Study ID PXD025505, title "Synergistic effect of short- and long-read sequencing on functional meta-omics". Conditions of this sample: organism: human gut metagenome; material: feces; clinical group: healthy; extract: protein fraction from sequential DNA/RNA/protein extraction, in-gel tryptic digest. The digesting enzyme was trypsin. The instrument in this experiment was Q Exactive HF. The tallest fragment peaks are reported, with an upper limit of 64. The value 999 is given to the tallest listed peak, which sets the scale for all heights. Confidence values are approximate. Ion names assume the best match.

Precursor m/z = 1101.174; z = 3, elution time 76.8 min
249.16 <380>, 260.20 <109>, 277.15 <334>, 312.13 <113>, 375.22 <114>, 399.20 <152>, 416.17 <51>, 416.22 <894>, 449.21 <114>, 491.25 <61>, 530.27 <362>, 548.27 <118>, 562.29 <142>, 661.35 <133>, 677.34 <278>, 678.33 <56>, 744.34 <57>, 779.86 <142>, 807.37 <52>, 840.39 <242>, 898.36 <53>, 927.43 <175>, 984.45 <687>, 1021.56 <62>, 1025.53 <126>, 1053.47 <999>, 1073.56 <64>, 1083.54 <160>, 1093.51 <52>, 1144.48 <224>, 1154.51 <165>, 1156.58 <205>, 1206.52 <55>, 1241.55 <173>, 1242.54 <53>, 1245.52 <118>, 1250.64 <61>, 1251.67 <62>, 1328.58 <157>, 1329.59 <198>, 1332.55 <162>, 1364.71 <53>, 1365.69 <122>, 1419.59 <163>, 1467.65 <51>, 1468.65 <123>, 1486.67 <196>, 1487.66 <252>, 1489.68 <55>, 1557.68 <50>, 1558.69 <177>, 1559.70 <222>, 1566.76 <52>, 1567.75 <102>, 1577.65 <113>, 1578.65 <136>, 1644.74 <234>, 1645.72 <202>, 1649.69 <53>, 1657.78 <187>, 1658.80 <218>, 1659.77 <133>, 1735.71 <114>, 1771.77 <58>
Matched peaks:
mz,ion
416.22,y4
984.45,y9
249.16,a2
530.27,y5
277.15,b2
677.34,y6
840.39,y7
1144.48,y10
1156.58,b10
927.43,y8
1419.59,y13
1332.55,y12
399.20,y4-NH3
562.29,b5
1578.65,y15 iso1
661.35,b6
1025.53,b9
1245.52,y11
1735.71,y17
1577.65,y15
312.13,int S[Dehydrated]GNA
491.25,b4
1566.76,b15
Best match: IYVDAVINHMS[Dehydrated]GNAVSAGTSSTC[Carbamidomethyl]GSYFNPGSR (more likely than not); or IYVDAVINHMSGNAVS[Dehydrated]AGTSSTC[Carbamidomethyl]GSYFNPGSR (less likely)
These differ only in where the modification sits.